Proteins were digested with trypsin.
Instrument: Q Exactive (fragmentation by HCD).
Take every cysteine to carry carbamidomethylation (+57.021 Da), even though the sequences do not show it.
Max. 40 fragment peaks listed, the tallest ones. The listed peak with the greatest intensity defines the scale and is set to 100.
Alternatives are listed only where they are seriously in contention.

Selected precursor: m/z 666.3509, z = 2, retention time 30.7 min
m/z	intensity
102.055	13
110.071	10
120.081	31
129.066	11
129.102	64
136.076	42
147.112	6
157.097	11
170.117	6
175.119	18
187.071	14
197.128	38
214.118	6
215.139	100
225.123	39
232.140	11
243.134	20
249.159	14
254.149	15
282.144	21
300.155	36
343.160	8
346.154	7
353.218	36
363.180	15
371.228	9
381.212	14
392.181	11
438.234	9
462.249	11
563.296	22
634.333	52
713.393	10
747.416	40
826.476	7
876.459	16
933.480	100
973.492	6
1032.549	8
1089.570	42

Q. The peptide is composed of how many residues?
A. 13 residues.

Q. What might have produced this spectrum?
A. EIGVGEIATVMGR (99%)

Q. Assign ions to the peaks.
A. 102.055 -> a(1), 129.102 -> int GV-CO, 157.097 -> int GV, 175.119 -> y(1), 187.071 -> int GE, 214.118 -> int GVG, 215.139 -> a(2), 225.123 -> b(2)-H2O, 232.140 -> y(2), 243.134 -> b(2), 282.144 -> b(3)-H2O, 300.155 -> b(3), 343.160 -> int GVGE, 346.154 -> y(3)-NH3, 363.180 -> y(3), 381.212 -> b(4)-H2O, 438.234 -> b(5)-H2O, 462.249 -> y(4), 563.296 -> y(5), 634.333 -> y(6), 747.416 -> y(7), 876.459 -> y(8), 933.480 -> y(9), 1032.549 -> y(10), 1089.570 -> y(11)

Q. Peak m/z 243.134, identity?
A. At m/z 243.134 the ion is b(2), which denotes the first 2 residues (EI), charge 1+.

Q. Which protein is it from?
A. 2,3-bisphosphoglycerate-independent phosphoglycerate mutase (gpmI, A3DBQ2, Acetivibrio thermocellus), residues 173 to 185.